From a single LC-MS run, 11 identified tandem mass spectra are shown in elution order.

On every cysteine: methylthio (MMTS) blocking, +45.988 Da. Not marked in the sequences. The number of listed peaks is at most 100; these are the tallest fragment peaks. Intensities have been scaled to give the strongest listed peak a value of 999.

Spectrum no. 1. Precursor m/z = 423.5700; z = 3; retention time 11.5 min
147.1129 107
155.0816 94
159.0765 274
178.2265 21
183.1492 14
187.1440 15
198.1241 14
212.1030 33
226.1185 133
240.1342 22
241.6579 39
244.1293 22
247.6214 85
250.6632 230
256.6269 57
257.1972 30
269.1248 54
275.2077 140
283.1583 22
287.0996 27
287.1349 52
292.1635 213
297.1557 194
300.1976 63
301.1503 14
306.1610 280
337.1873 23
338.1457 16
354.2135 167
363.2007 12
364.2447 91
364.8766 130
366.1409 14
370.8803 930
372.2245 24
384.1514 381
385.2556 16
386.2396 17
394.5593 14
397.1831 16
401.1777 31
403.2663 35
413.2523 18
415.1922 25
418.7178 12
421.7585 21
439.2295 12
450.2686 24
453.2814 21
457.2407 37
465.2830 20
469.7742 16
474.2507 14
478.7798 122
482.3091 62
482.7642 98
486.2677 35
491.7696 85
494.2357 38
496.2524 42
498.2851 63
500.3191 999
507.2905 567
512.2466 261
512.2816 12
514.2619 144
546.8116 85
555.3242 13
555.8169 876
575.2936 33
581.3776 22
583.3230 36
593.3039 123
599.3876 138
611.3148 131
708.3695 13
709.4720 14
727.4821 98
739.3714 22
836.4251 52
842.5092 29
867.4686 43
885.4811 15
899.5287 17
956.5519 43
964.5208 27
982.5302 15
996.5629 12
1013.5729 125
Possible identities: {"SAPGGGN(deam)KVPQKK": "very high"}
Modifications: deamidation on N7; Bond coverage: 12 of 12
Interpreted peaks: 500.3191 = y4+ | 370.8803 = y11+++ | 555.8169 = y11++ | 507.2905 = y10++ | 384.1514 = internal-PGGGN(deam) | 159.0765 = b2+ | 512.2466 = internal-PGGGN(deam)K | 250.6632 = y4++ | 354.2135 = internal-PQK | 275.2077 = y2+ | 599.3876 = y5+ | 226.1185 = internal-PQ | 1013.5729 = y10+ | 478.7798 = y9++ | 147.1129 = y1+ | 727.4821 = y6+ | 155.0816 = internal-PG | 364.2447 = y6++ | 300.1976 = y5++ | 482.3091 = y4-H2O+ | 269.1248 = internal-PGGG | 956.5519 = y9+ | 403.2663 = y3+ | 212.1030 = internal-PGG | 257.1972 = y2-H2O+ | 842.5092 = y7+ | 287.0996 = internal-GGGN(deam) | 450.2686 = y8++ | 244.1293 = internal-N(deam)K | 453.2814 = internal-KVPQ | 421.7585 = y7++ | 386.2396 = y3-NH3+ | 899.5287 = y8+ | 385.2556 = y3-H2O+ | 198.1241 = internal-PQ-CO | 301.1503 = internal-GN(deam)K | 394.5593 = y12+++

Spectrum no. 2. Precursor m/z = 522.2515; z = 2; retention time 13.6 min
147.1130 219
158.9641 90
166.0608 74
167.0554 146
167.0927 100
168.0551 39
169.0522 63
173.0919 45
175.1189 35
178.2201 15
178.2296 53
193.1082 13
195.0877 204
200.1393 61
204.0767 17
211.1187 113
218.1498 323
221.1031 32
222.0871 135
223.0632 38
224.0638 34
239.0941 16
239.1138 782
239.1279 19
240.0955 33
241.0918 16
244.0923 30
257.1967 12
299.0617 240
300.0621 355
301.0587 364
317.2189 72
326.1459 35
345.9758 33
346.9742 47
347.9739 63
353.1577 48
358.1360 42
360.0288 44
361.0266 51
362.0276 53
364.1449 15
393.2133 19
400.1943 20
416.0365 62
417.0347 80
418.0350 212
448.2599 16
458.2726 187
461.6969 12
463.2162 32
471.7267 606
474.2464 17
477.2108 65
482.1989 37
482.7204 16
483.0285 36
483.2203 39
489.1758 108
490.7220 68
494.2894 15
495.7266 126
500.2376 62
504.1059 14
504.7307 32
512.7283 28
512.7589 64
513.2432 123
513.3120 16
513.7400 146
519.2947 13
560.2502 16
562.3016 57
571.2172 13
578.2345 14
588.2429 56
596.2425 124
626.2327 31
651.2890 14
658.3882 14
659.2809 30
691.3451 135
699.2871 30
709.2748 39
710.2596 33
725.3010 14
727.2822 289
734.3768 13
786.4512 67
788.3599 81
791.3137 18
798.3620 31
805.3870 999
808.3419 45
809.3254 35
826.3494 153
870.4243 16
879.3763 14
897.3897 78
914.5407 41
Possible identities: {"THNENMVAK": "very high"}
Modifications: none; Bond coverage: 8 of 8
Interpreted peaks: 805.3870 = y7+ | 239.1138 = b2+ | 471.7267 = y8++ | 218.1498 = y2+ | 727.2822 = b6+ | 147.1130 = y1+ | 826.3494 = b7+ | 513.7400 = p-NH3++ | 691.3451 = y6+ | 596.2425 = b5+ | 513.2432 = p-H2O++ | 211.1187 = a2+ | 489.1758 = internal-NENM | 788.3599 = y7-NH3+ | 897.3897 = b8+ | 317.2189 = y3+ | 200.1393 = y2-H2O+ | 562.3016 = y5+ | 353.1577 = b3+ | 808.3419 = b7-H2O+ | 358.1360 = internal-NEN | 709.2748 = b6-H2O+ | 482.1989 = b4+ | 809.3254 = b7-NH3+ | 710.2596 = b6-NH3+ | 221.1031 = b2-H2O+ | 463.2162 = y8-NH3++ | 699.2871 = a6+ | 244.0923 = internal-NE | 448.2599 = y4+ | 364.1449 = b6++ | 879.3763 = b8-H2O+ | 578.2345 = b5-H2O+

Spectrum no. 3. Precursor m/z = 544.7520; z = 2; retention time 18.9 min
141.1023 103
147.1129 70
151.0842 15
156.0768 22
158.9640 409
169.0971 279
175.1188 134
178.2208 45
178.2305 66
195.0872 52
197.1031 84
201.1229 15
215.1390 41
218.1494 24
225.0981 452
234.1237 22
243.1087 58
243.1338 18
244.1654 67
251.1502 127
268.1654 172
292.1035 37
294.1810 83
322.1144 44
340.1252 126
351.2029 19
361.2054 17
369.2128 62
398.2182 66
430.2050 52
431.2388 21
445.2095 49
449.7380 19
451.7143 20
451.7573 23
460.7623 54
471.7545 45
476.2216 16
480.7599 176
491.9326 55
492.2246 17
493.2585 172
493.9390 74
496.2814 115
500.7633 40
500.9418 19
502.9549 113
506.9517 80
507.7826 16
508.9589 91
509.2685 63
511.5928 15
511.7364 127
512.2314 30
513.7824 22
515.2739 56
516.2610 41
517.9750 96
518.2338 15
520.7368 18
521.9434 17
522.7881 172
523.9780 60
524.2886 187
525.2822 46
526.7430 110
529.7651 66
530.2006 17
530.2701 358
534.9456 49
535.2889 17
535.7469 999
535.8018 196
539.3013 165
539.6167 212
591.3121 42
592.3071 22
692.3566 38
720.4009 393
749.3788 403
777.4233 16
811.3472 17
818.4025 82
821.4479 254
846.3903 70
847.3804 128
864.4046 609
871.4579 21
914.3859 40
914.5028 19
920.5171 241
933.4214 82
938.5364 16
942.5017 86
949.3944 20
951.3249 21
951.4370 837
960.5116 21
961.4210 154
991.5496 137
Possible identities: {"HSN(deam)GTSSLER": "very high"}
Modifications: deamidation on N3; Bond coverage: 6 of 9
Interpreted peaks: 535.7469 = p-H2O++ | 951.4370 = y9+ | 864.4046 = y8+ | 225.0981 = b2+ | 749.3788 = y7+ | 175.1188 = y1+ | 847.3804 = y8-NH3+ | 340.1252 = b3+ | 197.1031 = a2+ | 933.4214 = y9-H2O+ | 846.3903 = y8-H2O+ | 322.1144 = b3-H2O+ | 591.3121 = y5+ | 914.3859 = b9+ | 692.3566 = y6+ | 476.2216 = y9++

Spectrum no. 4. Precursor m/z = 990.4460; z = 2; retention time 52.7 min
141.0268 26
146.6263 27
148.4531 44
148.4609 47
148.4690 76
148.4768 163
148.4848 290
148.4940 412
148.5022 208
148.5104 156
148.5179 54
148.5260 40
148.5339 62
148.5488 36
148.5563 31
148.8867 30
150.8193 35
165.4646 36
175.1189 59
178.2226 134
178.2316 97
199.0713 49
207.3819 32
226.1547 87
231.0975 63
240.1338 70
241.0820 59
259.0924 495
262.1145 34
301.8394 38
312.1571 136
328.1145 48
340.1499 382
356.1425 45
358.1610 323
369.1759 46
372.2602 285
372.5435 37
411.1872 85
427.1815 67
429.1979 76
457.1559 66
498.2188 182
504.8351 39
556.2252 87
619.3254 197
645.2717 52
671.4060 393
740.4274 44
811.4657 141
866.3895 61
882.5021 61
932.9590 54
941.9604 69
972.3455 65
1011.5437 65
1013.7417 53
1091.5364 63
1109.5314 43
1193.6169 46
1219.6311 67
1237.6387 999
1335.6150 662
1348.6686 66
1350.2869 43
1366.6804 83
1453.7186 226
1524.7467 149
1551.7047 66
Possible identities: {"EEVASEPEEAAS(ph)PTTPKK": "very high"}
Modifications: phosphorylation on S12; Bond coverage: 7 of 17
Interpreted peaks: 1237.6387 = y12-H3PO4+ | 1335.6150 = y12+ | 259.0924 = b2+ | 671.4060 = y6+ | 340.1499 = b3-H2O+ | 358.1610 = b3+ | 372.2602 = y3+ | 1453.7186 = y14-H3PO4+ | 619.3254 = y12-H3PO4++ | 498.2188 = b5-H2O+ | 1524.7467 = y15-H3PO4+ | 811.4657 = y8-H3PO4+ | 226.1547 = internal-PK | 411.1872 = b4-H2O+ | 1366.6804 = y13-H3PO4+ | 429.1979 = b4+ | 427.1815 = internal-PEEA | 1551.7047 = y14+ | 1011.5437 = y10-H3PO4+ | 231.0975 = a2+ | 882.5021 = y9-H3PO4+ | 241.0820 = b2-H2O+ | 645.2717 = b6+ | 356.1425 = internal-EPE | 740.4274 = y7-H3PO4+ | 1109.5314 = y10+

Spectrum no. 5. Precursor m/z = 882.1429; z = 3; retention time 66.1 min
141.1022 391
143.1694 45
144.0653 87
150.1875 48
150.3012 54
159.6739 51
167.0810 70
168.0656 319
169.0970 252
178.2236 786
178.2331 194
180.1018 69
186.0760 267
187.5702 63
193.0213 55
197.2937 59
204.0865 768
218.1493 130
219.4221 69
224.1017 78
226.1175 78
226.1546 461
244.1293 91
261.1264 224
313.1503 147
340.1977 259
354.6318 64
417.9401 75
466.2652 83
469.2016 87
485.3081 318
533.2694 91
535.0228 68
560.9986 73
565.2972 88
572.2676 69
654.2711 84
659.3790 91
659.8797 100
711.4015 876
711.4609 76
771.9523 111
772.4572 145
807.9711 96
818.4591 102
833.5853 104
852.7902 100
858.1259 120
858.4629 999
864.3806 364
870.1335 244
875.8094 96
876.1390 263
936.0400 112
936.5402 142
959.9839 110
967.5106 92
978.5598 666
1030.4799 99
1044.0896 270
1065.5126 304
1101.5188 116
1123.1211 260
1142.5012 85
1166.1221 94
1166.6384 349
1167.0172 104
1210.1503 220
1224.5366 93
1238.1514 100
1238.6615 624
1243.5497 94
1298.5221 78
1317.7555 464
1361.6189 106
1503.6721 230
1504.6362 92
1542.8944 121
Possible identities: {"APGSSGTSQGSLAPKPNKPAVPEGPIAK selected as M+1": "high"}
Modifications: none; Bond coverage: 12 of 27
Interpreted peaks: 858.4629 = y27+++ isotope | 711.4015 = y7+ | 978.5598 = y10+ | 1238.6615 = y26++ isotope | 1317.7555 = y13+ | 141.1022 = a2+ | 485.3081 = y5+ | 876.1390 = p-NH3+++ | 340.1977 = internal-KPN | 169.0970 = b2+ | 313.1503 = b4+ | 772.4572 = y15++ isotope | 936.5402 = y19++ isotope | 218.1493 = y2+ | 1542.8944 = y15+ | 858.1259 = y27+++ | 1101.5188 = b13+ | 936.0400 = y19++ | 771.9523 = y15++ | 1238.1514 = y26++ | 659.8797 = y13++ isotope | 1030.4799 = b12+ | 875.8094 = p-H2O+++ | 659.3790 = y13++ | 565.2972 = internal-PEGPIA | 226.1175 = b3+

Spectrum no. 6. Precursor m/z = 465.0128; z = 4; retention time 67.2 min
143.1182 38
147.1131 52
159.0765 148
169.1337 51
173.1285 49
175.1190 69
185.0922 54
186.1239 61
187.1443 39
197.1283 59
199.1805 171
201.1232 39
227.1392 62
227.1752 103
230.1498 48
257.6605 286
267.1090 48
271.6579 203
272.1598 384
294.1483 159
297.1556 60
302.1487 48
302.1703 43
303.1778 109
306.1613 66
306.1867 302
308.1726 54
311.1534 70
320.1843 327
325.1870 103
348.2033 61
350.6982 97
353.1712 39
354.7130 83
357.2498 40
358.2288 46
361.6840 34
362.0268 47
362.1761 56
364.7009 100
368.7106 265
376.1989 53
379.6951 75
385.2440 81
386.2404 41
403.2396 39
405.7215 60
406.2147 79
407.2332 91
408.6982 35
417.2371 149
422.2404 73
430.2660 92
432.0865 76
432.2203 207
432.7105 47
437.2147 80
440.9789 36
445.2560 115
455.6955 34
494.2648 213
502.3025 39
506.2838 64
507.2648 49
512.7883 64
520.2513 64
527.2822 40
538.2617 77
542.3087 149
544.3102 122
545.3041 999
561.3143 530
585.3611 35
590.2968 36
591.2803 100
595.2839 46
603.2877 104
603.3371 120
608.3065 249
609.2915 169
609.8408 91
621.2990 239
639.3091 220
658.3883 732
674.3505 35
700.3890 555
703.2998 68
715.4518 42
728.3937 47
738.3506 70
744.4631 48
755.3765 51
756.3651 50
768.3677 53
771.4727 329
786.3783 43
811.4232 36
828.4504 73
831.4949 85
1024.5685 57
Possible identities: {"PLHPPPPPPVQPPPHPR": "very high"}
Modifications: none; Bond coverage: 11 of 16
Interpreted peaks: 700.3890 = y6+ | 561.3143 = y10++ | 320.1843 = b6++ | 368.7106 = b7++ | 271.6579 = b5++ | 417.2371 = b8++ | 542.3087 = b5+ | 603.3371 = y5+ | 445.2560 = b4+ | 325.1870 = internal-PVQ | 350.6982 = y6++ | 609.8408 = y11++ | 406.2147 = y7-NH3++ | 828.4504 = y7+ | 422.2404 = internal-PPVQ | 175.1190 = y1+ | 506.2838 = y4+ | 512.7883 = y9++ | 348.2033 = b3+ | 1024.5685 = y9+ | 302.1703 = y5++ | 811.4232 = y7-NH3+

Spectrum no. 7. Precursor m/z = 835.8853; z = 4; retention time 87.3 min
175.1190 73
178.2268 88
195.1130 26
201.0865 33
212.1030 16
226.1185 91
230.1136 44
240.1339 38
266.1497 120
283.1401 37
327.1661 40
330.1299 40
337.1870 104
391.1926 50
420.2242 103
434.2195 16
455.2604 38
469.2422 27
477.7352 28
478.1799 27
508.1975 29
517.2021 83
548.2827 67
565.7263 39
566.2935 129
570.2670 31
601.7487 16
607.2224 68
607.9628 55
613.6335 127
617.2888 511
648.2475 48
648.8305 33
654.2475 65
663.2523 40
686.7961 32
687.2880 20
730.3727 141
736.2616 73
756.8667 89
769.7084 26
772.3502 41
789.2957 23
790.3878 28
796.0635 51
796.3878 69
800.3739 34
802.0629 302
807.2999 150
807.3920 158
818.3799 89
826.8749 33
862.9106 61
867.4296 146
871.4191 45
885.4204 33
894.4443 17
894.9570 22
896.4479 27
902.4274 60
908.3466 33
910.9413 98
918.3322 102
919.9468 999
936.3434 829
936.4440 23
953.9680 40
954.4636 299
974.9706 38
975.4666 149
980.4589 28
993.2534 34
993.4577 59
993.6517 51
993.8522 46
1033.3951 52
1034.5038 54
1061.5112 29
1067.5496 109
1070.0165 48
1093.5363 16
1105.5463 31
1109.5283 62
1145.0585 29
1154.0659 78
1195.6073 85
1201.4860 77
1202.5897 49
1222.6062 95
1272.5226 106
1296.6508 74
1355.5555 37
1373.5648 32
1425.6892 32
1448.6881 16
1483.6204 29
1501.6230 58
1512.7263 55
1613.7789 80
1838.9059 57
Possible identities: {"KCEAEEAEPPAATQPQTSETQISHLPESER selected as M+1": "very high"}
Modifications: only the fixed ones; Bond coverage: 24 of 29
Interpreted peaks: 919.9468 = y16++ | 936.3434 = b8+ | 617.2888 = y5+ | 802.0629 = y22+++ | 954.4636 = y8+ | 807.3920 = y14++ | 807.2999 = b7+ | 975.4666 = y17-NH3++ | 867.4296 = y7+ | 730.3727 = y6+ | 566.2935 = internal-PPAATQ | 613.6335 = y16+++ | 266.1497 = internal-PPA | 1067.5496 = y9+ | 1272.5226 = b12+ | 337.1870 = internal-PPAA | 918.3322 = b8-H2O+ | 910.9413 = y16-H2O++ | 226.1185 = internal-QP | 756.8667 = y13++ | 1195.6073 = y10+ | 517.2021 = b9++ | 1613.7789 = y14+ | 1154.0659 = y21++ | 1201.4860 = b11+ | 1296.6508 = y11+ | 736.2616 = b6+ | 175.1190 = y1+ | 607.2224 = b5+ | 862.9106 = y15-NH3++ | 1501.6230 = b14+ | 1512.7263 = y13+ | 1034.5038 = y18++ | 1033.3951 = b9+ | 391.1926 = y3+ | 1202.5897 = y22++ | 1070.0165 = y19++ | 871.4191 = y15++ | 230.1136 = internal-TQ | 327.1661 = internal-TQP | 330.1299 = internal-EAE | 565.7263 = b10++ | 240.1339 = internal-PAA | 974.9706 = y17-H2O++ | 1355.5555 = b13-H2O+ | 908.3466 = a8+ | 201.0865 = internal-EA | 648.8305 = y11++ | 1373.5648 = b13+ | 1425.6892 = y12+ | 1105.5463 = y20++ | 508.1975 = b9-H2O++ | 1145.0585 = y21-H2O++ | 1483.6204 = b14-H2O+ | 1061.5112 = y19-NH3++ | 477.7352 = y8++ | 478.1799 = b4+ | 469.2422 = internal-PAATQ | 195.1130 = internal-PP | 769.7084 = y21+++ | 936.4440 = y8-H2O+ | 789.2957 = b7-H2O+ | 687.2880 = b13++ | 434.2195 = y7++ | 212.1030 = internal-TQ-H2O

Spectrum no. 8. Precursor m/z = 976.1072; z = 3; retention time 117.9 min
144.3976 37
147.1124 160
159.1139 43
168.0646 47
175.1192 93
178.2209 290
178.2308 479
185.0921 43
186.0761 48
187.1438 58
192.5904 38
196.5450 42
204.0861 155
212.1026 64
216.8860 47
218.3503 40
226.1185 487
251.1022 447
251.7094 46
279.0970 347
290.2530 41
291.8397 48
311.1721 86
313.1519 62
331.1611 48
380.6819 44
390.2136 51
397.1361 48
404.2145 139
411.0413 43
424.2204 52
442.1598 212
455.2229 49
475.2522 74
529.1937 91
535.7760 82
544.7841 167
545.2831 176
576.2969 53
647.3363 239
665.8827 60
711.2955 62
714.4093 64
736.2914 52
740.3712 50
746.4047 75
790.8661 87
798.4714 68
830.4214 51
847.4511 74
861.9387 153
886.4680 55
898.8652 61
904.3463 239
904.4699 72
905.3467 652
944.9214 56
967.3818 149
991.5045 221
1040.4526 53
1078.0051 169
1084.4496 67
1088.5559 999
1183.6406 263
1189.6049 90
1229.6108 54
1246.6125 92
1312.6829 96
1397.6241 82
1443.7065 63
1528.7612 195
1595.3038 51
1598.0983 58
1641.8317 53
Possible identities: {"DYYSPQPYTGYEGGTGTPSGTVATAAADK selected as M+1": "very high"}
Modifications: none; Bond coverage: 15 of 28
Interpreted peaks: 1088.5559 = y12+ | 226.1185 = internal-PQ | 251.1022 = a2+ | 279.0970 = b2+ | 647.3363 = y7+ | 991.5045 = y11+ | 442.1598 = b3+ | 545.2831 = y12++ isotope | 1078.0051 = y23-NH3++ | 544.7841 = y12++ | 147.1124 = y1+ | 404.2145 = y4+ | 1246.6125 = y14+ | 529.1937 = b4+ | 1189.6049 = y13+ | 535.7760 = y12-H2O++ | 746.4047 = y8+ | 475.2522 = y5+ | 847.4511 = y9+ | 904.4699 = y10+ | 1443.7065 = y17-H2O+ | 711.2955 = internal-PYTGYE | 313.1519 = internal-SPQ | 886.4680 = y10-H2O+ | 1229.6108 = y14-NH3+ | 576.2969 = y6+ | 736.2914 = b6-H2O+ | 830.4214 = y9-NH3+ | 185.0921 = internal-SP

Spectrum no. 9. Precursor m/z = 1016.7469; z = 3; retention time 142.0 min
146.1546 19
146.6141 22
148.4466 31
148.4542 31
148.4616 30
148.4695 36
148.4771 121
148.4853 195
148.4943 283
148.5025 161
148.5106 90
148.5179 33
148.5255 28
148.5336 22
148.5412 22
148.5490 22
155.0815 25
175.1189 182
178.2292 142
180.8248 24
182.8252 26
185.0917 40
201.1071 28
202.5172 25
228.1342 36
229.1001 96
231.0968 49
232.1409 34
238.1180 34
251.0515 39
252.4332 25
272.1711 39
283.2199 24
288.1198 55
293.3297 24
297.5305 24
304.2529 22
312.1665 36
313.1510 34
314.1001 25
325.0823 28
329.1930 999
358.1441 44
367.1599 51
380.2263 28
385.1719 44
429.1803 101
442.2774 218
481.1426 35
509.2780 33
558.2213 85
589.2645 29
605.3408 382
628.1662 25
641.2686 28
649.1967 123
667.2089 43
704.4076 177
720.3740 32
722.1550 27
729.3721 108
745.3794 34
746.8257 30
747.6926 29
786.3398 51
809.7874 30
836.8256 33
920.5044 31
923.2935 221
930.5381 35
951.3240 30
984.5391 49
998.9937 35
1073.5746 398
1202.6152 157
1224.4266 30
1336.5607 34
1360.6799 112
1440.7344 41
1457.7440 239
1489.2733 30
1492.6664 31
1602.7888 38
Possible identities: {"TCETGEPMEAETCDPGTEGPSQVYLPGR selected as M+2": "very high"}
Modifications: only the fixed ones; Bond coverage: 14 of 27
Interpreted peaks: 329.1930 = y3+ | 1073.5746 = y10+ | 605.3408 = y5+ | 1457.7440 = y14+ | 442.2774 = y4+ | 175.1189 = y1+ | 704.4076 = y6+ | 1202.6152 = y11+ | 649.1967 = b6-H2O+ | 1360.6799 = y13+ | 729.3721 = y14++ | 429.1803 = internal-PMEA | 229.1001 = internal-PM | 558.2213 = internal-PMEAE | 288.1198 = internal-ETG | 231.0968 = internal-ET | 385.1719 = internal-TGEP | 358.1441 = internal-EPM | 667.2089 = b6+ | 185.0917 = internal-PS | 251.0515 = b2+ | 228.1342 = internal-QV | 312.1665 = y3-NH3+ | 481.1426 = b4+ | 232.1409 = y2+ | 313.1510 = internal-PSQ | 720.3740 = y14-H2O++ | 1224.4266 = b11+ | 201.1071 = internal-PM-CO | 155.0815 = internal-PG

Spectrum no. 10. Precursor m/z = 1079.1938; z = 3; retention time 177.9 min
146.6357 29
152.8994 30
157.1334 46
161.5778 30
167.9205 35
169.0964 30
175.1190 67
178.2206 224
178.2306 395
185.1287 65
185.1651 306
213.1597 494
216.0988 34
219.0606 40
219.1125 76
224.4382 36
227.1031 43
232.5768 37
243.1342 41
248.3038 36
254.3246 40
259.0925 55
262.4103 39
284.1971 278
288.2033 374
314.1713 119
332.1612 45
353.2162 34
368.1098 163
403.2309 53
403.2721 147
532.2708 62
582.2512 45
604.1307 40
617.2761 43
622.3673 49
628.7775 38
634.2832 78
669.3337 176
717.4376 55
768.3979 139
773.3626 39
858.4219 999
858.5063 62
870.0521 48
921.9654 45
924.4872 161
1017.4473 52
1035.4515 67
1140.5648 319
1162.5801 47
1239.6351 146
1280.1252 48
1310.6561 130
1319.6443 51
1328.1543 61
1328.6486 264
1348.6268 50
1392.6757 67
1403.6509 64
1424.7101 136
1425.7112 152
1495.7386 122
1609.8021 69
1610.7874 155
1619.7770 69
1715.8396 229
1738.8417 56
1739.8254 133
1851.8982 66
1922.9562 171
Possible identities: {"LVAFCPFSSSQVALENANAVSEGVVHEDLR selected as M+1": "very high"}
Modifications: only the fixed ones; Bond coverage: 20 of 29
Interpreted peaks: 213.1597 = b2+ | 288.2033 = y2+ | 1140.5648 = y10+ | 185.1651 = a2+ | 284.1971 = b3+ | 1328.6486 = y25++ isotope | 669.3337 = y5+ | 1922.9562 = y18+ | 368.1098 = internal-AFC | 924.4872 = y8+ | 1425.7112 = y13+ isotope | 1239.6351 = y11+ | 768.3979 = y6+ | 1424.7101 = y13+ | 1739.8254 = b16+ | 1310.6561 = y12+ | 1495.7386 = y14+ | 314.1713 = internal-ALE | 634.2832 = internal-PFSSSQ | 219.1125 = internal-AF | 1609.8021 = y15+ | 175.1190 = y1+ | 1851.8982 = y17+ | 185.1287 = internal-AL | 532.2708 = y4+ | 1328.1543 = y25++ | 1738.8417 = y16+ | 403.2309 = y3+ | 1319.6443 = y25-NH3++ | 1162.5801 = y22++ | 157.1334 = internal-AL-CO | 332.1612 = internal-PFS | 243.1342 = internal-LE | 216.0988 = internal-SQ

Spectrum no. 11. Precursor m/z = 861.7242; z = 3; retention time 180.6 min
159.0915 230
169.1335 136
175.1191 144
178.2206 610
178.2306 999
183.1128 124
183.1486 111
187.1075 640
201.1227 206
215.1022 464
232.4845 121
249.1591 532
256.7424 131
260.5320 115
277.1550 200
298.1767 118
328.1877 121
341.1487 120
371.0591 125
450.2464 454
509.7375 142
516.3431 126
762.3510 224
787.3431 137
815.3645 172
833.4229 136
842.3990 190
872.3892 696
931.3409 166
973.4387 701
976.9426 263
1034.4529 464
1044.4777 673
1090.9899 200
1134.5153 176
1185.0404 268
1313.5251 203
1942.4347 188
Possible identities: {"DVTSLDWNSDGTLLATGSYDGFAR + a sodium ion in place of a proton (+21.982 Da) (site open)": "high"}
Interpreted peaks: 973.4387 = y9+ | 872.3892 = y8+ | 1044.4777 = y10+ | 187.1075 = a2+ | 215.1022 = b2+ | 1034.4529 = y19++ | 450.2464 = y4+ | 1185.0404 = y22++ | 976.9426 = y18++ | 159.0915 = immonium W | 201.1227 = internal-VT | 1313.5251 = b12+ | 1090.9899 = y20++ | 1134.5153 = y21++ | 815.3645 = y7+ | 175.1191 = y1+ | 183.1128 = internal-VT-H2O

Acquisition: Organism(s): Mus musculus. Sample details: strain: TSGFP trophoblast stem cell line; material: trophoblast stem cells; genotype: Tbl1x-3xFlag overexpression; treatment: PD0325901; dose: 3 µM; extract: anti-FLAG co-immunoprecipitation of nuclear extract, on-bead digest; method: Orbitrap Fusion Lumos. The sample was digested using trypsin. Tandem mass spectra were obtained by HCD.